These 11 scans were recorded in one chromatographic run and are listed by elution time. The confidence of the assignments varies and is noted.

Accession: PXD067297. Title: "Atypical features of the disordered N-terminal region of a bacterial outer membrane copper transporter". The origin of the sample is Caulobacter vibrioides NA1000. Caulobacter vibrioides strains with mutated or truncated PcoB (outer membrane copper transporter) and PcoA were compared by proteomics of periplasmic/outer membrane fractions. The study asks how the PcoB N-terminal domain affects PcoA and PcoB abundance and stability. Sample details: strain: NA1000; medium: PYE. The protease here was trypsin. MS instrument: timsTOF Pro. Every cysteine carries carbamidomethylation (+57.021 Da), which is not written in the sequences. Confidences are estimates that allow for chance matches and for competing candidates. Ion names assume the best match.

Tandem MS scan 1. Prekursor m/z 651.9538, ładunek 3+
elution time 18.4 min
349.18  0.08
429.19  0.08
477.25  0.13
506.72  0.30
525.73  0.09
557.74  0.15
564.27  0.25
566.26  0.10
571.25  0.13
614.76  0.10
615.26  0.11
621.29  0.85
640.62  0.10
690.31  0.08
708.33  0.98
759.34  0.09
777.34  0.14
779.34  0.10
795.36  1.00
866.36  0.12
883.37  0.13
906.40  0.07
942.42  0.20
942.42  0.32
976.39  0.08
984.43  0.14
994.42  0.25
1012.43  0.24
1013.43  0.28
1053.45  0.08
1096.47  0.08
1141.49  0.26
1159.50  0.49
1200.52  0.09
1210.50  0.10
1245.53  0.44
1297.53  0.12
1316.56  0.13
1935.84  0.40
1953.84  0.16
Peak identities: {"349.18": "y3+", "477.25": "y4+", "564.27": "y5+", "621.29": "y6+", "708.33": "y7+", "795.36": "y8+", "942.42": "y9+", "1012.43": "b10+", "506.72": "b10++", "1159.50": "b11+", "690.31": "y7-H2O+", "777.34": "y8-H2O+", "1053.45": "y10-NH3+", "866.36": "b9-H2O+", "994.42": "b10-H2O+", "1141.49": "b11-H2O+", "571.25": "b11-H2O++", "614.76": "b12-H2O++", "984.43": "a10+", "1953.84": "precursor+", "615.26": "b12-H2O++ isotope", "1013.43": "b10+ isotope"}
Suggested sequence: GEDAHLSSSQFSSGSQSSR
Confidence: strong

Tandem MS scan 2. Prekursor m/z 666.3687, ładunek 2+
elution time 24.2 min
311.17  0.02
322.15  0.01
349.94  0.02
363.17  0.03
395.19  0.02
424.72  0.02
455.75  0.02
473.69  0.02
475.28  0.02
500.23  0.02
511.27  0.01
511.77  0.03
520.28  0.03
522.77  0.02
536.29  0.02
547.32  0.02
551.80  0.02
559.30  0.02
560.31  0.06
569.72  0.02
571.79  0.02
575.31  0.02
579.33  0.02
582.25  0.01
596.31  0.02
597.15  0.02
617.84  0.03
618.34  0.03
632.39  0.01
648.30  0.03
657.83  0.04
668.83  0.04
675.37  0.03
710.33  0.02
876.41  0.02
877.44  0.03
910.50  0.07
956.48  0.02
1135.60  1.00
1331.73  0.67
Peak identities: none made
Suggested sequence: none found

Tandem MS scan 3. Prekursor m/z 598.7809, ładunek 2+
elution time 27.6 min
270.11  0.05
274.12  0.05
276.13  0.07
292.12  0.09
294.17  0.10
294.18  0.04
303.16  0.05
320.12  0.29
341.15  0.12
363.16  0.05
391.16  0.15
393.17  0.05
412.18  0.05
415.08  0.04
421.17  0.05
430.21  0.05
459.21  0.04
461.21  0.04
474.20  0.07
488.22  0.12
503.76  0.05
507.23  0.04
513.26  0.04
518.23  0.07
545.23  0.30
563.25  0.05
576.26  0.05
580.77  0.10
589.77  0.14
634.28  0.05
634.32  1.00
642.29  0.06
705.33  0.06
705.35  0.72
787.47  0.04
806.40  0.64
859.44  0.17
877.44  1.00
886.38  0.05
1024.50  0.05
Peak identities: {"294.18": "y2+", "634.32": "y5+", "705.35": "y6+", "806.40": "y7+", "877.44": "y8+", "1024.50": "y9+", "320.12": "b3+", "391.16": "b4+", "563.25": "b6+", "859.44": "y8-H2O+", "503.76": "y9-H2O++", "474.20": "b5-H2O+", "545.23": "b6-H2O+", "642.29": "b7-H2O+", "589.77": "precursor-H2O++", "276.13": "internal GFA", "341.15": "internal PQD", "412.18": "internal APQD"}
Suggested sequence: DGFATAPQDFK
Confidence: very strong

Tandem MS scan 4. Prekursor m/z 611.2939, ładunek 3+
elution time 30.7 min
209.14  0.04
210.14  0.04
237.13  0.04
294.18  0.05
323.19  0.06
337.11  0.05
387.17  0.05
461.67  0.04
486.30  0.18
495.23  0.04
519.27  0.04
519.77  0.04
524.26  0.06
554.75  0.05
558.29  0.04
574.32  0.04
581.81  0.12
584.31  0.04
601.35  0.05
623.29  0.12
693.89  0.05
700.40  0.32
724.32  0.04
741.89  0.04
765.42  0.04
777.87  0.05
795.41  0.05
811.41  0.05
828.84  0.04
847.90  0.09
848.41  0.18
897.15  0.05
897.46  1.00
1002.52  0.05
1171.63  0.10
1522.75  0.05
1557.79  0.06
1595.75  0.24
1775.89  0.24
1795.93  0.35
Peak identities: {"486.30": "y4+", "700.40": "y6+", "1595.75": "y16+", "847.90": "y17++", "237.13": "b2+", "495.23": "b5+", "623.29": "b7+", "724.32": "b15++", "584.31": "y5-NH3+", "209.14": "a2+"}
Suggested sequence: HVGSNGAGLSVDVDTIPR with a potassium ion in place of a proton (+37.956 Da) (unlocalised)
Confidence: weak

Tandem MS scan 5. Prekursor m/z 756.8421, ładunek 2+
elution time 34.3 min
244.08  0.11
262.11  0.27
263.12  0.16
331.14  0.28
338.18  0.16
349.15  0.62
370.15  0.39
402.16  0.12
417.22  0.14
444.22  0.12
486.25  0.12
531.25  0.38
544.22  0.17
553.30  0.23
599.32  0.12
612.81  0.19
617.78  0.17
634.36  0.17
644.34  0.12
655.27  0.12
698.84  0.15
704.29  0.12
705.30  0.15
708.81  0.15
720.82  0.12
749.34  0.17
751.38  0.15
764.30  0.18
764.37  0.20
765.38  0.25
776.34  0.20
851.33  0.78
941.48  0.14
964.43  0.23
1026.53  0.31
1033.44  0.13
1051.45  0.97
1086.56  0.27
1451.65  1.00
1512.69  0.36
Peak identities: {"544.22": "y4+", "764.30": "y6+", "851.33": "y7+", "964.43": "y8+", "1051.45": "y9+", "262.11": "b2+", "349.15": "b3+", "1033.44": "y9-H2O+", "617.78": "y11-NH3++", "331.14": "b3-H2O+", "444.22": "b4-H2O+", "531.25": "b5-H2O+", "644.34": "b6-H2O+"}
Suggested sequence: FNSISISGYHMQE
Confidence: very strong

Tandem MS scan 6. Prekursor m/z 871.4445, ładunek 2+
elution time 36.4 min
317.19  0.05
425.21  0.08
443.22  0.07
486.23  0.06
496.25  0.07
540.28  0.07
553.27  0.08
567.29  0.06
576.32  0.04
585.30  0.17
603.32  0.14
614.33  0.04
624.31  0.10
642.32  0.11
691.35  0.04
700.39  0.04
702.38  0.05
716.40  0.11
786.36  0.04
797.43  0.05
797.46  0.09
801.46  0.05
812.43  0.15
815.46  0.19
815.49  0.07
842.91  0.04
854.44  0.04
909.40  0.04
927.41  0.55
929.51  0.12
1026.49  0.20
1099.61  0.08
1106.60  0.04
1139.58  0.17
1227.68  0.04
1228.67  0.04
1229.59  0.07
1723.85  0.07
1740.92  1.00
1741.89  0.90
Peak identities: {"927.41": "y10+", "1026.49": "y11+", "1139.58": "y12+", "603.32": "b6+", "716.40": "b7+", "815.46": "b8+", "1106.60": "b11+", "909.40": "y10-H2O+", "486.23": "b5-H2O+", "585.30": "b6-H2O+", "797.46": "b8-H2O+", "1741.89": "precursor+"}
Suggested sequence: LGMTTVLVGPHAAASTSE
Confidence: weak

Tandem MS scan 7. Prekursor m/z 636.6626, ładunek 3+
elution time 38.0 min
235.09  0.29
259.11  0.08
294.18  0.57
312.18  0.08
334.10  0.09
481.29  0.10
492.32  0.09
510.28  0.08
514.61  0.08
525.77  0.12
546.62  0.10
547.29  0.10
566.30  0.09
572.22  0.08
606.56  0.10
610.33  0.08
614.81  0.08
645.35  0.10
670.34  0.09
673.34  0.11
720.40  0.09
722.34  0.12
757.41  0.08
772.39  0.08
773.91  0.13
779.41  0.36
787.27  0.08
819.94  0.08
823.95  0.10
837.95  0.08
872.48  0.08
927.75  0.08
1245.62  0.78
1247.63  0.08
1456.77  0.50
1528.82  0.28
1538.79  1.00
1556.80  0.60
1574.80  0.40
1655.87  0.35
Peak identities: {"645.35": "y6+", "722.34": "b6+", "1574.80": "b16+", "1245.62": "b13-H2O+", "1456.77": "b15-NH3+", "1556.80": "b16-H2O+", "779.41": "b16-NH3++", "1655.87": "b17-H2O+"}
Suggested sequence: DKPYAFAAAGTAVPLTVSE
Confidence: weak

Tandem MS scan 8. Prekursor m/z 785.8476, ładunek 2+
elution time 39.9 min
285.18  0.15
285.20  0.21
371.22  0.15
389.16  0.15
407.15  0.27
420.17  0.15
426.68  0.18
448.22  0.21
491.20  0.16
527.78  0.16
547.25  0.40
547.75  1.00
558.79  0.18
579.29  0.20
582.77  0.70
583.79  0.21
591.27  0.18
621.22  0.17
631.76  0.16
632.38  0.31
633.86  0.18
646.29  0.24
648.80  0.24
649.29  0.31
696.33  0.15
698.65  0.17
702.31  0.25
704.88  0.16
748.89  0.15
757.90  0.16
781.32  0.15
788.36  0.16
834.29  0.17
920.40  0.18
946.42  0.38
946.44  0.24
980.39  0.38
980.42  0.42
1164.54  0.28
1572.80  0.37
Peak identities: {"781.32": "b7+", "980.42": "b9+", "1164.54": "b11+", "702.31": "y7-NH3+"}
Suggested sequence: FAISCSDAQLAMAGE
Confidence: weak

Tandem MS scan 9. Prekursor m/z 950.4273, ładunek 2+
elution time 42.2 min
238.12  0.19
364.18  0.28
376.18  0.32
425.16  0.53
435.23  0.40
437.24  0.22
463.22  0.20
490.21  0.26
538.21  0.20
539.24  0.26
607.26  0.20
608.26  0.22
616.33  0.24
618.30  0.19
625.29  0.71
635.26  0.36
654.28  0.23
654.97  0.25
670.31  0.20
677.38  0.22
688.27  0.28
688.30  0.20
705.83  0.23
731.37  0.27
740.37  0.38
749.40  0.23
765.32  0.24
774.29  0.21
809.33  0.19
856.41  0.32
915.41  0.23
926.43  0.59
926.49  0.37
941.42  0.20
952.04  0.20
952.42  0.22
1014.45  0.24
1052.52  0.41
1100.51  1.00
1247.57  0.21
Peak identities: {"740.37": "y6+", "926.43": "y8+", "1100.51": "y10+", "1247.57": "y11+", "705.83": "y12++", "490.21": "b5+", "635.26": "b6-H2O+", "941.42": "precursor-H2O++", "425.16": "internal SSSY"}
Suggested sequence: LDSSSYFSSADSFAM(ox)IR
Confidence: moderate

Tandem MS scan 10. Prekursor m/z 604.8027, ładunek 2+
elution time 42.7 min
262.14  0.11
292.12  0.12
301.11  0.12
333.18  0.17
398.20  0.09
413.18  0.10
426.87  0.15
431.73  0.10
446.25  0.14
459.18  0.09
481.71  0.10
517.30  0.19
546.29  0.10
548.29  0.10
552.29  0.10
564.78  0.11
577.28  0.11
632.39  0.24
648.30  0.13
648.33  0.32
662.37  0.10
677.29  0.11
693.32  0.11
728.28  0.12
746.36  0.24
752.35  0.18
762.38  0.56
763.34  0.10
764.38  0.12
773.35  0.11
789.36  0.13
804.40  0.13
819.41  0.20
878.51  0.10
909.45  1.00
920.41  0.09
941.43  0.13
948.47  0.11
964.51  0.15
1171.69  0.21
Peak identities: {"262.14": "y2+", "333.18": "y3+", "446.25": "y4+", "517.30": "y5+", "648.33": "y6+", "762.38": "y7+", "909.45": "y8+", "763.34": "b7+"}
Suggested sequence: ADIFNMALADK
Confidence: very strong

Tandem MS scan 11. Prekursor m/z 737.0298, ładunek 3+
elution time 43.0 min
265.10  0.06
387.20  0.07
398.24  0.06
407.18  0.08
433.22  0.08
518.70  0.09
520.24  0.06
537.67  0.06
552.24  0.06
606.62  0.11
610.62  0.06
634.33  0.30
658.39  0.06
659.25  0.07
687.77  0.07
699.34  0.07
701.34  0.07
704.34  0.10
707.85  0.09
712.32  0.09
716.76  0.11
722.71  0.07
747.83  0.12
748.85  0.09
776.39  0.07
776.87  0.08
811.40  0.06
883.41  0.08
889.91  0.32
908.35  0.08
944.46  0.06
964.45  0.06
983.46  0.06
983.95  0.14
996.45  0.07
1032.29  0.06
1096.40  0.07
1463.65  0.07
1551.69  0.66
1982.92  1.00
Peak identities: {"634.33": "y5+", "712.32": "y11++", "747.83": "y12++", "1551.69": "y13+", "889.91": "y15++", "1982.92": "y17+", "699.34": "y18+++", "658.39": "b6+", "983.46": "y17-NH3++"}
Suggested sequence: ILGFNLGADDYMHKPFSQR
Confidence: strong